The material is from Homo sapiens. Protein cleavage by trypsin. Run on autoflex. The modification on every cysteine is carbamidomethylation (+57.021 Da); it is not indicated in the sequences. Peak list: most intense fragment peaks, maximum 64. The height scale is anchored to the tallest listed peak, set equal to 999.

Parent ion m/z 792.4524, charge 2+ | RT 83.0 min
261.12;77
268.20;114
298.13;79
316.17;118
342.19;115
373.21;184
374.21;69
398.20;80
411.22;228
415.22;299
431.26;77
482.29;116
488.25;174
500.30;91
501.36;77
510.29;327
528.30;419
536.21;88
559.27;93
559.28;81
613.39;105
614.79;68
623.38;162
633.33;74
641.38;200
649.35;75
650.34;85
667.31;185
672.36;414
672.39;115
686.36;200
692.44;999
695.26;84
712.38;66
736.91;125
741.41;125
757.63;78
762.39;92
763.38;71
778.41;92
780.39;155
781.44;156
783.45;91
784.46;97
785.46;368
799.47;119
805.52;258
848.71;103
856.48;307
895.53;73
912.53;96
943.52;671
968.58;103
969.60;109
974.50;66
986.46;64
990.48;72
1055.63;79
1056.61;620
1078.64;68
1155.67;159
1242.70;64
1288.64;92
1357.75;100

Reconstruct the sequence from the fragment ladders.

The precursor's neutral mass is 1582.890 Da, given m/z 792.4524 and charge 2+.

y ladder from the C-terminus, baseline water + proton = 19.018:
y(n) 373.21: +354.19 = a gap, left open
y(n) 488.25: +115.04 = D
y(n) 559.28: +71.03 = A
y(n) 672.36: +113.08 = L/I
y(n) 785.46: +113.10 = L/I
y(n) 856.48: +71.02 = A
y(n) 943.52: +87.04 = S
y(n) 1056.61: +113.09 = L/I
y(n) 1155.67: +99.06 = V
y(n) 1242.70: +87.03 = S
y(n) 1357.75: +115.05 = D
From the last y ion to the intact peptide (MH+): 226.15 = a gap, left open

b ladder from the N-terminus, baseline proton = 1.007:
b(n) 528.30: +527.29 = a gap, left open
b(n) 641.38: +113.08 = L/I
b(n) 799.47: +158.09 = a gap, left open

Reading, N- to C-terminus: <226.15>DSVLSALLAD<354.19> (unresolved stretches are given as masses). L stands for leucine or isoleucine, which have the same mass.

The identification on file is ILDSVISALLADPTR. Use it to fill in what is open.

Gap 226.15 -> IL (226.168)
Gap 354.19 -> PTR (354.202)
Calculated mass 1582.893 Da; observed 1582.890 Da.

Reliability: very strong
Identified fragments: 373.21 is y3 | 488.25 is y4 | 559.28 is y5 | 672.36 is y6 | 785.46 is y7 | 856.48 is y8 | 943.52 is y9 | 1056.61 is y10 | 1155.67 is y11 | 1242.70 is y12 | 1357.75 is y13 | 528.30 is b5 | 641.38 is b6 | 799.47 is b8 | 912.53 is b9 | 411.22 is b4-H2O | 510.29 is b5-H2O | 623.38 is b6-H2O | 781.44 is b8-H2O | 1078.64 is b11-H2O | 500.30 is a5 | 613.39 is a6 | 783.45 is parent-H2O 2+ | 415.22 is int(LDSV)